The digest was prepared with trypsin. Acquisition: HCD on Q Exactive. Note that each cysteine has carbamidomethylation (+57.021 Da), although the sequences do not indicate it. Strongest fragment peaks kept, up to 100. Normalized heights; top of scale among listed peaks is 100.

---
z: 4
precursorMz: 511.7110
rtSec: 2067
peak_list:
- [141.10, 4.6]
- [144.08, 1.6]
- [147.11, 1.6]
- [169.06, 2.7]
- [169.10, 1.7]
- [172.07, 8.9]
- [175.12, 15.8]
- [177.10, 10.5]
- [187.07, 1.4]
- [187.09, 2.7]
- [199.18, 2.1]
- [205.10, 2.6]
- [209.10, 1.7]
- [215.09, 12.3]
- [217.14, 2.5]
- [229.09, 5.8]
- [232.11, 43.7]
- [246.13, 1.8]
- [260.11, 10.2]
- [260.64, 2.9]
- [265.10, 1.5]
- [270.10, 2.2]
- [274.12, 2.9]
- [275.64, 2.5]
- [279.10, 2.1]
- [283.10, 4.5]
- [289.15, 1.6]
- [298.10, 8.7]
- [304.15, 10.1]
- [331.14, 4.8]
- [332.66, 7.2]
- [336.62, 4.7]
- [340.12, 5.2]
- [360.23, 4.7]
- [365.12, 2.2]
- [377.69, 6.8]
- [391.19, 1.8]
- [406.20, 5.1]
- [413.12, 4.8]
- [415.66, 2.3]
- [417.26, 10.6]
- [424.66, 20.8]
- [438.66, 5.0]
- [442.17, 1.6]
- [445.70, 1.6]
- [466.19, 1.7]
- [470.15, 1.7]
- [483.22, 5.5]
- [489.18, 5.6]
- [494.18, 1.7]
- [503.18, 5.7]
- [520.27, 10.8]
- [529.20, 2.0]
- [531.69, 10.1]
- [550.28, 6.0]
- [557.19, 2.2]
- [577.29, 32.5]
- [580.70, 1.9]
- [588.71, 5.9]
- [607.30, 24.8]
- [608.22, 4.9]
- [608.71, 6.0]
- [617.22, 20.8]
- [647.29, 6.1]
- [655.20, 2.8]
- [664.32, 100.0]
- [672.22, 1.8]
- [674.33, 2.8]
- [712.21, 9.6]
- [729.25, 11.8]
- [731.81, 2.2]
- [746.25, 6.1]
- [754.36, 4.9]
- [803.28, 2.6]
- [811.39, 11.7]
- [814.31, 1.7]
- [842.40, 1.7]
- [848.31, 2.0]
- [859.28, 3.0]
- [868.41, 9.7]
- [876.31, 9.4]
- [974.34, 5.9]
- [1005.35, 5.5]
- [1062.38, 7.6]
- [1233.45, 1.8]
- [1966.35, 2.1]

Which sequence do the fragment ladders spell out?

At charge 4+, a precursor m/z of 511.7110 gives a neutral mass of 2042.815 Da.

Starting from water plus a proton (19.018), the y series reads from the C-terminus:
y1 175.12: +156.10 = R
y(n) 417.26: +242.14 = tentatively E + L/I, or K + N, order unknown
y(n) 577.29: +160.03 = C(+57.02)
y(n) 664.32: +87.03 = S
y(n) 811.39: +147.07 = F
y(n) 868.41: +57.02 = G
From the final y ion to the full peptide (MH+): 1175.41 = residues not identified by this step

Beginning at a proton (1.007), read the b ions from the N-terminus:
b2 260.11: +259.10 = tentatively C(+57.02) + V, or M + Q, order unknown
b4 557.19: +297.08 = tentatively C(+57.02) + H, order unknown
b5 672.22: +115.03 = D
b6 729.25: +57.03 = G
b7 876.31: +147.06 = F
b8 1005.35: +129.04 = E
b9 1062.38: +57.03 = G

From b 1062.38, y 868.41 and the neutral mass: 114.04 = N

Sequence with mass gaps: {259.10}{297.08}DGFEGNGFSC{242.14}R.

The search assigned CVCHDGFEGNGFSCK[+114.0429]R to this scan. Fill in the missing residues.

Gap 259.10 -> C[+57.0215]V (259.099)
Gap 297.08 -> C[+57.0215]H (297.090)
Gap 242.14 -> K[+114.0429] (242.138)
Whole peptide: calculated 2042.815 Da, measured 2042.815.

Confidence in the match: near certain
Annotation: internal-GN-CO at 144.08 | internal-EG-H2O at 169.06 | internal-GN at 172.07 | y1 at 175.12 | internal-GF-CO at 177.10 | internal-EG at 187.07 | internal-GF at 205.10 | internal-GNG at 229.09 | a2 at 232.11 | b2 at 260.11 | internal-CH-CO at 270.10 | b4^2 at 279.10 | y3^2 at 289.15 | internal-CH at 298.10 | y4^2 at 332.66 | b5^2 at 336.62 | b6^2 at 365.12 | y5^2 at 406.20 | internal-CHD at 413.12 | y2 at 417.26 | b7^2 at 438.66 | y7-NH3^2 at 483.22 | b8-H2O^2 at 494.18 | b8^2 at 503.18 | a4 at 529.20 | b9^2 at 531.69 | b4 at 557.19 | y3 at 577.29 | b10^2 at 588.71 | b11-H2O^2 at 608.22 | b11-NH3^2 at 608.71 | b11^2 at 617.22 | y4-NH3 at 647.29 | y4 at 664.32 | b5 at 672.22 | b6 at 729.25 | y5 at 811.39 | y6 at 868.41 | b7 at 876.31 | b8 at 1005.35 | b9 at 1062.38